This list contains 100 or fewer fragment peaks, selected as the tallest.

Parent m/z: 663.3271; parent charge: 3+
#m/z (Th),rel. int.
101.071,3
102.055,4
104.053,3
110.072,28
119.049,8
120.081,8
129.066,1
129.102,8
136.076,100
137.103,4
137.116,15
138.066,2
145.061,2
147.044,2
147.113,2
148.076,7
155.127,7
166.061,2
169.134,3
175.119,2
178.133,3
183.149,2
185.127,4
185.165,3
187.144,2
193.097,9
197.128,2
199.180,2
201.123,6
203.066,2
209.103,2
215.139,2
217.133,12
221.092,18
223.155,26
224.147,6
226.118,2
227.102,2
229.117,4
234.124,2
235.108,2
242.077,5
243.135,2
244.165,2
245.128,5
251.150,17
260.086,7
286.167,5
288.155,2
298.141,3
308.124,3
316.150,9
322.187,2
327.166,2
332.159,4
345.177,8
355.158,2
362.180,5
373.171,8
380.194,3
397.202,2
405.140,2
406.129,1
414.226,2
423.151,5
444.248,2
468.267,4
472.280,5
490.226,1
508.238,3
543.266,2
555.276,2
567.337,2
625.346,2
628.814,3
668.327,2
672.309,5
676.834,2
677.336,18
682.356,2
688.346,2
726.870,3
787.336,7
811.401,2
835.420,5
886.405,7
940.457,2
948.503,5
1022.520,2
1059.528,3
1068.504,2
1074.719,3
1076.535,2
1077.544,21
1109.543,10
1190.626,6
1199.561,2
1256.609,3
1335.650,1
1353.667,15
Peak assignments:
155.127	y1
286.167	y2
414.226	y3
543.266	y4
672.309	y5
787.336	y6
886.405	y7
1022.520	y8
1109.543	y9
555.276	y9²⁺
1256.609	y10
628.814	y10²⁺
1353.667	y11
677.336	y11²⁺
726.870	y12²⁺
221.092	b2
308.124	b3
423.151	b4
137.116	y1-H2O
397.202	y3-NH3
1335.650	y11-H2O
668.327	y11-H2O²⁺
405.140	b4-H2O
193.097	a2
145.061	int. GS
169.134	int. VP-CO
197.128	int. VP
201.123	int. DI-CO
203.066	int. SD
217.133	int. PF-CO
224.147	int. SK(+8.01)
229.117	int. DI
235.108	int. FS
242.077	int. GSD-H2O
245.128	int. PF
260.086	int. GSD
298.141	int. SDI-H2O
316.150	int. SDI
332.159	int. PFS
373.171	int. GSDI
468.267	int. PFSK(+8.01)
567.337	int. PFSK(+8.01)V
101.071	Imm-Q
102.055	Imm-E
104.053	Imm-M
120.081	Imm-F
136.076	Imm-Y
Putative peptide: YGSDIVPFSK(+8.01)VDEEQMK(+8.01) (confidence 99%)
Bonds covered: 15 of 16 | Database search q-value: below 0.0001 | Species: Homo sapiens | Precursor neutral mass: 1986.959 Da

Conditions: Material from Homo sapiens was analysed. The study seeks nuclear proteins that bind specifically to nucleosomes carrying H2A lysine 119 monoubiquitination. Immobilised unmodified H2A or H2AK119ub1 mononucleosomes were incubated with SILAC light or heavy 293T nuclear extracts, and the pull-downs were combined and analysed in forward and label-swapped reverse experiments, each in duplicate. Sample details: strain: HEK293T; material: nuclear extract pull-down; extract: mononucleosome pull-down, in-gel digest; bait: H2AK119ub1 mononucleosome and unmodified H2A mononucleosome mixed. The peptides result from digestion with trypsin. Tandem mass spectra were obtained on Q Exactive by means of HCD fragmentation.